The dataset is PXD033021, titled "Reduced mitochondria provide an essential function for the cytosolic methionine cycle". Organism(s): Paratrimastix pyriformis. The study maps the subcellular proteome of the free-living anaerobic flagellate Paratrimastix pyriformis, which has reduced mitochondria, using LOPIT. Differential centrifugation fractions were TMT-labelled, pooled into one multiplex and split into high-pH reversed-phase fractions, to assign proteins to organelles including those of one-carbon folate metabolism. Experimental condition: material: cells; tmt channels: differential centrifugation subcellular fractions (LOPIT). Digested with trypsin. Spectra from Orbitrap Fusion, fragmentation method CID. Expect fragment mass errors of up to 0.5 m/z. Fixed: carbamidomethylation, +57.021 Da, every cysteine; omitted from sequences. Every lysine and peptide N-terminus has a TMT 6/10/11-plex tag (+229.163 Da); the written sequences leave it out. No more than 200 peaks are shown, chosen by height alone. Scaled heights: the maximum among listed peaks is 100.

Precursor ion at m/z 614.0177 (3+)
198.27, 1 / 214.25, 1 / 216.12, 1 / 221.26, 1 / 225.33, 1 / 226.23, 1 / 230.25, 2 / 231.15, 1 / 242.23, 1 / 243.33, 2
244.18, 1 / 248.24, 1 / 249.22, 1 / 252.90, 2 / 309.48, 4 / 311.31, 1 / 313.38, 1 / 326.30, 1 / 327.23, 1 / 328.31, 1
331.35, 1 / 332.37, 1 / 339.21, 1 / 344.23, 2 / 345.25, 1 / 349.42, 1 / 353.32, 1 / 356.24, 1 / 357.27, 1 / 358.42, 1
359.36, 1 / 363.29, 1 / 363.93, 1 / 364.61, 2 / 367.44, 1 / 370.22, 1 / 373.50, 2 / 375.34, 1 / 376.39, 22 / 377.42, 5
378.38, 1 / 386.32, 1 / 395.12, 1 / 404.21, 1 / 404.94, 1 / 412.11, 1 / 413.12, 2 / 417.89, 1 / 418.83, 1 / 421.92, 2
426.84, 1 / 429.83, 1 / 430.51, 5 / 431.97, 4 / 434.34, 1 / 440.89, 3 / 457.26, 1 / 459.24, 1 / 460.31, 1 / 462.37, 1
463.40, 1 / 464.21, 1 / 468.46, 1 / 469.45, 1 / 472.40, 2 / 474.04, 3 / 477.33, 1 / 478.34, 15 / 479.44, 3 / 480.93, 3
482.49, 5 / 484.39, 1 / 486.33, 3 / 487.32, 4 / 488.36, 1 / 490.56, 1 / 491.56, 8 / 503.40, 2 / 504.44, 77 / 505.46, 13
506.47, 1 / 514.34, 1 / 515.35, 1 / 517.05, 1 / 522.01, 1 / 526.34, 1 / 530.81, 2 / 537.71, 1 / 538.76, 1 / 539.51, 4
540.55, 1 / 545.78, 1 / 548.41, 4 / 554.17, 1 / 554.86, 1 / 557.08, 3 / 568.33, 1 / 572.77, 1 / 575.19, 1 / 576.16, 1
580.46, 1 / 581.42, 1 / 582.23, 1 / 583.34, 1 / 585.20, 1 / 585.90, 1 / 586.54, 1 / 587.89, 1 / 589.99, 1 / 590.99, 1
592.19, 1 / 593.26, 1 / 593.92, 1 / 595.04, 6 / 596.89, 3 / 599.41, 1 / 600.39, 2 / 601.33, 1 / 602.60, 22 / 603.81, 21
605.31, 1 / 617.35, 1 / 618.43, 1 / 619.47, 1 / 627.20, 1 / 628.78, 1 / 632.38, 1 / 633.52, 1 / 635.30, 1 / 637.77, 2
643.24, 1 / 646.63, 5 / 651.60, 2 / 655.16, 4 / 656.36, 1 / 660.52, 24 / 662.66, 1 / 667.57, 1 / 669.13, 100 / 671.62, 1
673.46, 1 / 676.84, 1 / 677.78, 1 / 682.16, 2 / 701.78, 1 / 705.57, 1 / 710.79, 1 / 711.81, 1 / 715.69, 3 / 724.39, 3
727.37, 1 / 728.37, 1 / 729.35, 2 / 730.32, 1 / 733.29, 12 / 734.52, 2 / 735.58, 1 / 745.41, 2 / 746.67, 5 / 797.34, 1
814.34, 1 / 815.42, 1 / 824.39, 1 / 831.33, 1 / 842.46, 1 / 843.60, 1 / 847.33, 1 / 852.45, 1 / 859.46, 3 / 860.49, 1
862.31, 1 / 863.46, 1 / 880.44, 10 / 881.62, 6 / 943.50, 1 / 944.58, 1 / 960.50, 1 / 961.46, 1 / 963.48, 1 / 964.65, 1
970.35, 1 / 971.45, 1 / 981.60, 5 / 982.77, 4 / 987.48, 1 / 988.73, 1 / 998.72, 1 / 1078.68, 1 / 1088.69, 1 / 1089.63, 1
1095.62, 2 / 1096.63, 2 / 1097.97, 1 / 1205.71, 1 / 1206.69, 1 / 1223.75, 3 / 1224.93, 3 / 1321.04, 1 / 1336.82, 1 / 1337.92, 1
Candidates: {"FTPGTFTNQIQK": "almost certain, 99%"}
Mods: only the fixed ones; Formula: C79[13C]8H136N18[15N]2O23; Monoisotopic mass: 1839.0296 Da; Protein: Small ribosomal subunit protein uS2 (PAPYR_6278, A0ABQ8UFG5); Residues whose order the peaks leave open: F1-T2, P3-F6
Peak assignments:
  309.48 y3(2+)
  373.50 y4(2+)
  376.39 y1
  430.51 y5(2+)
  431.97 b6-18(2+)
  440.89 b6(2+)
  478.34 b2
  479.44 b2 iso1
  480.93 y6(2+)
  482.49 b7-18(2+)
  486.33 y2-18
  487.32 y2-17
  488.36 y2-17 iso1
  491.56 b7(2+)
  504.44 y2
  505.46 y2 iso1
  539.51 b8-18(2+)
  548.41 b8(2+)
  669.13 b10(2+)
  733.29 b11(2+)
  745.41 y4
  859.46 y5
  860.49 y5 iso1
  880.44 b6
  881.62 b6 iso1
  981.60 b7
  982.77 b7 iso1
  1223.75 b9
  1224.93 b9 iso1